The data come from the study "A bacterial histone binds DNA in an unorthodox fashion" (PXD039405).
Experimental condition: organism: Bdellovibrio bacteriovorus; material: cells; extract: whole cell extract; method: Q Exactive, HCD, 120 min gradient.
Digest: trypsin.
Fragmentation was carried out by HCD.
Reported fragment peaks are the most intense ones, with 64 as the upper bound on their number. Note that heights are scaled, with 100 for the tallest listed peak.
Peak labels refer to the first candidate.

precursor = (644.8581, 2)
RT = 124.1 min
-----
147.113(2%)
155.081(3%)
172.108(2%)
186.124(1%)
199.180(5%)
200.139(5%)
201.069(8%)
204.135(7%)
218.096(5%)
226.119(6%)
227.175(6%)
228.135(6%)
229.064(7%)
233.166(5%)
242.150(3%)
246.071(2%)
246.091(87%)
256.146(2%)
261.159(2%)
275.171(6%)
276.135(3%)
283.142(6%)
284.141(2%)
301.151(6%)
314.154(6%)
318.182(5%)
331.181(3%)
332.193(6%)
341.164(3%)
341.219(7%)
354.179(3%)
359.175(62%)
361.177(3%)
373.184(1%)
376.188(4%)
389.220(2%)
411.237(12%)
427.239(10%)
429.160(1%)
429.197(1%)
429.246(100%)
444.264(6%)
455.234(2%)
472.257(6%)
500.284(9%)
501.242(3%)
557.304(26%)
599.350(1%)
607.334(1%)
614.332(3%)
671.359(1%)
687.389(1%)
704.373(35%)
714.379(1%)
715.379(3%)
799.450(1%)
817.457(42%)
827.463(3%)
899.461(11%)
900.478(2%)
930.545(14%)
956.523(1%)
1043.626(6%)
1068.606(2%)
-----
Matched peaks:
- 147.113: y_1
- 155.081: PG internal
- 186.124: y_2-H2O
- 199.180: LI-CO internal
- 200.139: NL-CO internal
- 204.135: y_2
- 218.096: a_2
- 226.119: GAP internal
- 227.175: LI internal
- 228.135: NL internal
- 229.064: b_2-NH3
- 233.166: LF-CO internal
- 246.091: b_2
- 261.159: LF internal
- 275.171: y_3
- 276.135: FGA internal
- 283.142: GAPG internal
- 318.182: LFG internal
- 331.181: a_3
- 332.193: y_4
- 341.164: b_3-H2O
- 341.219: NLI internal
- 359.175: b_3
- 373.184: FGAP internal
- 389.220: LFGA internal
- 429.246: y_5
- 444.264: a_4
- 455.234: b_4-NH3
- 472.257: b_4
- 500.284: y_6
- 557.304: y_7
- 704.373: y_8
- 715.379: b_6-NH3
- 817.457: y_9
- 930.545: y_10
- 1043.626: y_11
Potential peptides: {"MNLILFGAPGAGK": "secure, 99%"}
Mods: none
Elemental formula: C59H97N15O15S
Theoretical neutral mass: 1287.7009 Da
Explained intensity: 84%
Backbone bonds with an ion: 11 of 12
Source protein: Adenylate kinase (adk, P61115)
Protein positions: 1-13
Protein's organism: Bdellovibrio bacteriovorus
Residues whose order the peaks leave open: M1-N2